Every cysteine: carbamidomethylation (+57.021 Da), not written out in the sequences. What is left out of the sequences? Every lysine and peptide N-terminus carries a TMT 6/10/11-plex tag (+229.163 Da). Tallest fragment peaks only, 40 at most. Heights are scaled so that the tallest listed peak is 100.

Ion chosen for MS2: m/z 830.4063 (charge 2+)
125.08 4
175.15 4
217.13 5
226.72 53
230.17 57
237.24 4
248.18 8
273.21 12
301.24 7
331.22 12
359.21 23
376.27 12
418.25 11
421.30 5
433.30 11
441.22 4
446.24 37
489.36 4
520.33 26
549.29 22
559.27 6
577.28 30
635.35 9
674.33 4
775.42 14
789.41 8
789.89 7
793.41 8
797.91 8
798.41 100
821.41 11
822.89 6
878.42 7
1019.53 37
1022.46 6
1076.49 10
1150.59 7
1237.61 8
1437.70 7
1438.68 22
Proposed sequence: ESMPFGM[+15.9949]DSGK
Chance of being right: 0.99
Theoretical neutral mass: 1658.8050 Da
Error: -4.2 ppm
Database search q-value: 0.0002
Observed mass: 1658.798 Da
Identified fragments: tag ion 230.17, a1 331.22, b1 359.21, y1 376.27, a2 418.25, y2 433.30, b2 446.24, y3 520.33, a3 549.29, b3-H2O 559.27, b3 577.28, y4 635.35, b4 674.33, y6-CH4SO 775.42, a5 793.41, p-CH4SO 2+ 798.41, b5 821.41, b6 878.42, y8-CH4SO 1019.53, b8-CH4SO 1076.49, y10-CH4SO 1237.61

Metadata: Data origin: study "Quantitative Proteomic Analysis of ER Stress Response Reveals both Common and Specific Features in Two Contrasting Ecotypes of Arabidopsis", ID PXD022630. Source organism: Arabidopsis thaliana. The study compares the proteome response to endoplasmic reticulum stress, induced by tunicamycin, in seedlings of two Arabidopsis ecotypes (Col and Ler) differing in stress sensitivity, with a bzip28 bzip60 double mutant in the Col background as a further control. Untreated and treated seedlings were analysed in three biological replicates using TMT isobaric labelling, so each run holds a mix of conditions. Recorded for this sample: material: whole seedlings. Proteolysis: trypsin. MS2 spectra: HCD, acquired on Q Exactive.